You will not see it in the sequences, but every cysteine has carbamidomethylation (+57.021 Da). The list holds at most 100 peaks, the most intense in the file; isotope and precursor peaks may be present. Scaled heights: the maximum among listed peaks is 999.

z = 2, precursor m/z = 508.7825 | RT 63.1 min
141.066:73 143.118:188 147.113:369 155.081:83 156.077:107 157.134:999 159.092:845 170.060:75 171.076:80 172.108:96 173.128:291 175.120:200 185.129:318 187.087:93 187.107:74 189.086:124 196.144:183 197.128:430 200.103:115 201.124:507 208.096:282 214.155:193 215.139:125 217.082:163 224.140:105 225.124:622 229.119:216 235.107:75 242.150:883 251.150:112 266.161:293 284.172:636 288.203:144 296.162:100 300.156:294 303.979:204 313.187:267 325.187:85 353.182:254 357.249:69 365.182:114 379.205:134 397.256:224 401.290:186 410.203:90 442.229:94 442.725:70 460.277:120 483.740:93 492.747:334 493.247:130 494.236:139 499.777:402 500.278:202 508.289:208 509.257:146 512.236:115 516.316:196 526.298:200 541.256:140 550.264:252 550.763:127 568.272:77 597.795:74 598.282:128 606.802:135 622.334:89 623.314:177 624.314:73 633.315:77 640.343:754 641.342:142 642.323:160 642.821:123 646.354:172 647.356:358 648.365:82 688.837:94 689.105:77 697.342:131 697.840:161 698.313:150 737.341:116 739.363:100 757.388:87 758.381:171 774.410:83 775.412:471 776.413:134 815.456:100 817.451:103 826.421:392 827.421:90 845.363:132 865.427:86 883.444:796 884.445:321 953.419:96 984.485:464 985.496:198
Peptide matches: {"QLQMDIIR": 0.99}
PTMs: none | Elemental formula: C43H77N13O13S | Mass error: +2.0 ppm | Explained intensity: 22% | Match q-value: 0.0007 | From protein: Twinfilin-1 (TWF1, Q56JV6) | Organism: Bos taurus
Labelled peaks: b2 = 242.150 | b2-17 = 225.124 | y6 = 775.412 | p-18^2+ = 499.777 | y5 = 647.356 | b3-17 = 353.182 | p-18^2+ M+1 = 500.278 | y1 = 175.120 | y4 = 516.316 | a2 = 214.155 | y3 = 401.290 | y6-17 = 758.381 | y2 = 288.203 | y6-18^2+ = 379.205 | y6 M+1 = 776.413 | b2-18 = 224.140 | y5 M+1 = 648.365
Further peaks fit a co-eluting peptide: LQALDTGWNELHK (3+), giving y1 = 147.113 | y2 = 284.172 | b3 = 313.187 | y3 = 397.256 | y4 = 526.298 | y5 = 640.343 | y6 = 826.421 | y7 = 883.444

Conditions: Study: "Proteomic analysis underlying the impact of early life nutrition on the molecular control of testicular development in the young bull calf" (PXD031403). Sample origin: Bos taurus. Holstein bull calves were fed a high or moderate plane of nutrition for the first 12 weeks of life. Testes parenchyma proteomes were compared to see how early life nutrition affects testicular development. Testis tissue homogenized, digested with PreOmics iST kit; label-free DDA on Q Exactive HF-X with M-Class UPLC, C18 column, 85 min gradient. Sample conditions: material: testes parenchyma. Peptides were produced with trypsin as the protease. The peptide ions were fragmented by HCD.